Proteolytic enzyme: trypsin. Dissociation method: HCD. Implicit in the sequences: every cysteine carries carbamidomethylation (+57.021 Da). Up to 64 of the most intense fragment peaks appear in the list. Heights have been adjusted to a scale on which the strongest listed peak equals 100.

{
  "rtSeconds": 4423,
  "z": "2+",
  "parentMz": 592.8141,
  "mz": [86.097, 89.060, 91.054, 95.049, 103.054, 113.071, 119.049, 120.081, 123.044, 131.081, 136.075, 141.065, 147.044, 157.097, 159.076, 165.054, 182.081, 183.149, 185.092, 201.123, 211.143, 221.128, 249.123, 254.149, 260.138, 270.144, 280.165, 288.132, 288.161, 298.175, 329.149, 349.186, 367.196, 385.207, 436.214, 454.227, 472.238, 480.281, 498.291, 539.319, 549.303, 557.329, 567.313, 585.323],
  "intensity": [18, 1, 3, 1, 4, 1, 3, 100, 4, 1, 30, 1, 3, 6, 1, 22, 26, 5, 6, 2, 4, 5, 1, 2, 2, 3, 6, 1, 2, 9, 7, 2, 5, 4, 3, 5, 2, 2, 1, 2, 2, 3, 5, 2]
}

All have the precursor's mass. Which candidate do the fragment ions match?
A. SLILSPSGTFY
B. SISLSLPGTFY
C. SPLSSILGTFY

C, namely SPLSSILGTFY.

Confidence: high, 99%
Assigned peaks: 182.08 [y1], 329.15 [y2], 185.09 [b2], 298.18 [b3], 385.21 [b4], 472.24 [b5], 585.32 [b6], 280.17 [b3-H2O], 367.20 [b4-H2O], 454.23 [b5-H2O], 567.31 [b6-H2O], 157.10 [a2], 557.33 [a6], 131.08 [int GT-CO], 141.07 [int GT-H2O], 159.08 [int GT], 183.15 [int PL-CO], 201.12 [int LS], 211.14 [int PL], 221.13 [int TF-CO], 249.12 [int TF], 498.29 [int PLSSI], 86.10 [L/I immonium], 120.08 [F immonium], 136.08 [Y immonium]